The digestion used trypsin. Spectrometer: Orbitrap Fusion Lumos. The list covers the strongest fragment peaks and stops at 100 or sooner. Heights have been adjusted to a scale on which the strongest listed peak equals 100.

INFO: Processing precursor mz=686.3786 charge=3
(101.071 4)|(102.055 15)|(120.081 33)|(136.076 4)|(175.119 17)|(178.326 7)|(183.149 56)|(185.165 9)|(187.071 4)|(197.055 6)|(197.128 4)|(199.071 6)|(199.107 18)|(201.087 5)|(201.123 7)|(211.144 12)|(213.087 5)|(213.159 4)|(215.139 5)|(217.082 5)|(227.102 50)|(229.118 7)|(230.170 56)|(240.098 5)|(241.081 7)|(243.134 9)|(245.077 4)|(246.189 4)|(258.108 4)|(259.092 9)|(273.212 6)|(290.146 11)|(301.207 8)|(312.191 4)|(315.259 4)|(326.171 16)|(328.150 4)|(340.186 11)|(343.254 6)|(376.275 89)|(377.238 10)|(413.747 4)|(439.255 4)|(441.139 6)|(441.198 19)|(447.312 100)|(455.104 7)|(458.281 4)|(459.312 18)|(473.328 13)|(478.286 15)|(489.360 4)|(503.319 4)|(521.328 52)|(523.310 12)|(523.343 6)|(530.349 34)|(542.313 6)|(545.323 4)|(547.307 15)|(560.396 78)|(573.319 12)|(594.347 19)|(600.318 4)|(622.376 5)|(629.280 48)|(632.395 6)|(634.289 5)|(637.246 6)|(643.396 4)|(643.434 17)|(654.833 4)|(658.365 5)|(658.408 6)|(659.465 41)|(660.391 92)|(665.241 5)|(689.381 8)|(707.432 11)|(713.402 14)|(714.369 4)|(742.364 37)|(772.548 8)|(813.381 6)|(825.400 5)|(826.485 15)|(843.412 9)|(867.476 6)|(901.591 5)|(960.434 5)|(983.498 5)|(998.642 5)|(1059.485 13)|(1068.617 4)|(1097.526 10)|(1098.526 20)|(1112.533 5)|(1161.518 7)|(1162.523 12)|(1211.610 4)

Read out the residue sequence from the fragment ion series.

The uncharged mass of the precursor at m/z 686.3786 (3+) is 2056.114 Da.

y series, C-terminal end first, starting from the mass of water plus a proton (19.018):
y1 376.275: +357.257 = K(+229.16)
y2 447.312: +71.037 = A
y3 560.396: +113.084 = L/I
y4 659.465: +99.069 = V
y5 772.548: +113.083 = L/I
y6 901.591: +129.043 = E
y7 998.642: +97.051 = P
Mass difference, last y ion to MH+: 1058.48 = a stretch that the mass alone does not identify

b series, read from the N-terminus, beginning at a proton (1.007):
b1 377.238: +376.231 = F with the terminal +229.16
b2 478.286: +101.048 = T
b3 629.280: +150.994 = C(+47.98)
b4 742.364: +113.084 = L/I
b5 843.412: +101.048 = T
b7 1059.485: +216.073 = tentatively D + T, or E + S, order unknown

The steps fix [+229.1629]-FTC[+47.9847]LT<216.073>PELVLAK[+229.1629], where a mass stands for residues that they leave open. Read L as L or I.

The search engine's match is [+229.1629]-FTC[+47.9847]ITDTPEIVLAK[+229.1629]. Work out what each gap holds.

Gap 216.073 -> DT (216.075)
Total: 2056.117 Da calculated, 2056.114 Da from the precursor.

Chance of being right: 90%
Fragment annotation:
102.055: E immonium
120.081: F immonium
230.170: intact tag
328.150: TPE internal
340.186: PEI internal
376.275: y1+
377.238: b1+
439.255: PEIV internal
447.312: y2+
478.286: b2+
560.396: y3+
629.280: b3+
659.465: y4+
714.369: a4+
742.364: b4+
772.548: y5+
825.400: b5-H2O+
843.412: b5+
901.591: y6+
998.642: y7+
1059.485: b7+